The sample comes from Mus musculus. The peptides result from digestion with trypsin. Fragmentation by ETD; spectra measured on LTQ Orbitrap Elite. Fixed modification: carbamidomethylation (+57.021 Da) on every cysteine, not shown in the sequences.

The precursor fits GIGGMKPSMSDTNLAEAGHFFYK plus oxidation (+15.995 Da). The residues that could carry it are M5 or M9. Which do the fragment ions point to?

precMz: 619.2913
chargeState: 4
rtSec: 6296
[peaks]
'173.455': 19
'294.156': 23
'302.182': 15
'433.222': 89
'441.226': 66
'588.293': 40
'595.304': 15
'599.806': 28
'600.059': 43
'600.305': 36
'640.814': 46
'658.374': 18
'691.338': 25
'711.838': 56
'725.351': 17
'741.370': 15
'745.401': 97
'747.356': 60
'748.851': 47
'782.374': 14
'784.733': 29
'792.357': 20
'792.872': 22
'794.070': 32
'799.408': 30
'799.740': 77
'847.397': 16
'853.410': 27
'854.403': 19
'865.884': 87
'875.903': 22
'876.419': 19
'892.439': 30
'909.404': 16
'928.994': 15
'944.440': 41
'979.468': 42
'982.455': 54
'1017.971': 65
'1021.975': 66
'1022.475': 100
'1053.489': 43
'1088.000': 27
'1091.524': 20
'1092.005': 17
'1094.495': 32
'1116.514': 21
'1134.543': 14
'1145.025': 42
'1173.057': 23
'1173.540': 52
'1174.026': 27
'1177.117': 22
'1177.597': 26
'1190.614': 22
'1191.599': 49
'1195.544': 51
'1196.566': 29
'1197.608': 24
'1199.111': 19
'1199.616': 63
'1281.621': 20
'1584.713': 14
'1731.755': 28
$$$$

A fit to c5 at 433.222, c8 at 745.401 and z15²⁺ at 865.884 is obtained with M9 and not with M5. The residue carrying it is M9: GIGGMKPSM[+15.9949]SDTNLAEAGHFFYK.

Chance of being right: 0.99
Annotated peaks:
741.370	y5
294.156	z2
441.226	z3
588.293	z4
725.351	z5
782.374	z6
853.410	z7
982.455	z8
1053.489	z9
640.814	z11²⁺
691.338	z12²⁺
748.851	z13²⁺
792.357	z14²⁺
865.884	z15²⁺
909.404	z16²⁺
1021.975	z18²⁺
302.182	c4
433.222	c5
658.374	c7
745.401	c8
892.439	c9
979.468	c10
1094.495	c11
1195.544	c12
711.838	c14²⁺
747.356	c15²⁺
847.397	c17²⁺
875.903	c18²⁺
944.440	c19²⁺
1017.971	c20²⁺
1281.621	z11+H
1022.475	z18²⁺+i